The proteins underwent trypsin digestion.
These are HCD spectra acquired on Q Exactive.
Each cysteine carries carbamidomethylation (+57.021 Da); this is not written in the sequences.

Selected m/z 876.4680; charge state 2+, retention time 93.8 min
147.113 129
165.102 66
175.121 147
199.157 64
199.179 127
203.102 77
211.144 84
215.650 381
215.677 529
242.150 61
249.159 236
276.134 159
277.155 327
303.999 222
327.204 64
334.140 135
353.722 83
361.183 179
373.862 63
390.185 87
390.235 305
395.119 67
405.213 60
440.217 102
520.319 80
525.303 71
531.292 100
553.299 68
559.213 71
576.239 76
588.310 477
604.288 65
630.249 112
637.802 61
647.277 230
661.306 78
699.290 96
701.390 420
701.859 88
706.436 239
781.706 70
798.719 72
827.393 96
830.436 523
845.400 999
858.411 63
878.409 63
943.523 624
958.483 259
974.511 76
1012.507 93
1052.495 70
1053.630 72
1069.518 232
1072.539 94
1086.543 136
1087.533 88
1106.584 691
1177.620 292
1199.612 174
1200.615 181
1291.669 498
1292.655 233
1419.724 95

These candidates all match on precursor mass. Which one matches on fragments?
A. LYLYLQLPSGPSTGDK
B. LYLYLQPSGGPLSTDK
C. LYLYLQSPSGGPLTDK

A, namely LYLYLQLPSGPSTGDK. Matches among the b and y ions: 10 for A, 7 for B and 7 for C.

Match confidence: 0.99
Fragment annotation: 845.400 (y9), 277.155 (b2), 390.235 (b3), 958.483 (y10), 249.159 (a2), 1069.518 (y11-NH3), 1200.615 (y12 isotope), 1199.612 (y12), 1086.543 (y11), 147.113 (y1), 440.217 (int. YLY), 827.393 (y9-H2O), 661.306 (y7), 525.303 (a4), 553.299 (b4), 604.288 (y6), 405.213 (int. YLQ)
Another precursor seems to contribute: DAFQNAYLELGGLGER, charge 2, m/z 876.93; its peaks: 334.140 (b3), 361.183 (y3), 576.239 (b5), 588.310 (y6), 647.277 (b6), 701.390 (y7), 830.436 (y8), 943.523 (y9), 1106.584 (y10), 1177.620 (y11), 1419.724 (y13)